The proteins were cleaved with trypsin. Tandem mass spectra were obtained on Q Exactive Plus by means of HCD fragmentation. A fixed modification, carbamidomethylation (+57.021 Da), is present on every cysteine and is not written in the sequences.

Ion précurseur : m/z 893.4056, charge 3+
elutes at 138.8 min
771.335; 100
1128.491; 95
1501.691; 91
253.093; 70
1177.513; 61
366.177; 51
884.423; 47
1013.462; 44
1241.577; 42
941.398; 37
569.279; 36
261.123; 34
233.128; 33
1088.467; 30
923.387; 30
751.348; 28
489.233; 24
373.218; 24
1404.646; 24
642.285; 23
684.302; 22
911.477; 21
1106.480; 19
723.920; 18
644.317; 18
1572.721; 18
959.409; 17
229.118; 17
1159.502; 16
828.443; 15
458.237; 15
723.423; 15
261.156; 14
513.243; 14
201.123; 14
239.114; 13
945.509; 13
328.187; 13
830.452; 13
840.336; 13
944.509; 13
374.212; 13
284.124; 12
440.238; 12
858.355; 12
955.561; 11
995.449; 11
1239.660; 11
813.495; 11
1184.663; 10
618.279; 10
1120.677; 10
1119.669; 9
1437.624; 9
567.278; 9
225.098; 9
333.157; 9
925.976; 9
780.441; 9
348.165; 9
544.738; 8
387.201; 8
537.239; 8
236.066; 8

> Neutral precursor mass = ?
(m/z − 1.00728) × 3 = 2677.195 Da.

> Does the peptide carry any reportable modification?
No modifications to list.

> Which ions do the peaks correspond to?
| m/z | ion |
|---|---|
| 440.24 | y3 +QHR |
| 569.28 | y4 +E |
| 684.30 | y5 +D |
| 884.42 | y7 +LS |
| 1013.46 | y8 +E |
| 1128.49 | y9 +D |
| 1241.58 | y10 +I |
| 1404.65 | y11 +Y |
| 1501.69 | y12 +P |
| 751.35 | y12(2+) |
| 1572.72 | y13 +A |
| 253.09 | b2 +DH |
| 366.18 | b3 +L |
| 513.24 | b4 +F |
| 642.29 | b5 +E |
| 771.34 | b6 +E |
| 858.36 | b7 +S |
| 959.41 | b8 +T |
| 1106.48 | b9 +F |
| 1177.51 | b10 +A |
| 1437.62 | b12 +PY |
| 995.45 | y8-H2O |
| 348.17 | b3-H2O |
| 941.40 | b8-H2O |
| 1088.47 | b9-H2O |
| 544.74 | b9-H2O(2+) |
| 1159.50 | b10-H2O |
| 225.10 | a2 |
| 201.12 | int LS |
| 229.12 | int ID |
| 233.13 | int PY-CO |
| 261.12 | int PY |
| 489.23 | int PYID |
| 618.28 | int PYIDE |

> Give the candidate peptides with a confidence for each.
DHLFEESTFAPYIDELSDEQHR
P(correct): 99%

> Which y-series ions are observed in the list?
y3, y4, y5, y7, y8, y9, y10, y11, y12 and y13.

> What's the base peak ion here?
That's b6 at m/z 771.335, in other words the first 6 residues (DHLFEE), charge 1+.

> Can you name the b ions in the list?
b2, b3, b4, b5, b6, b7, b8, b9, b10 and b12.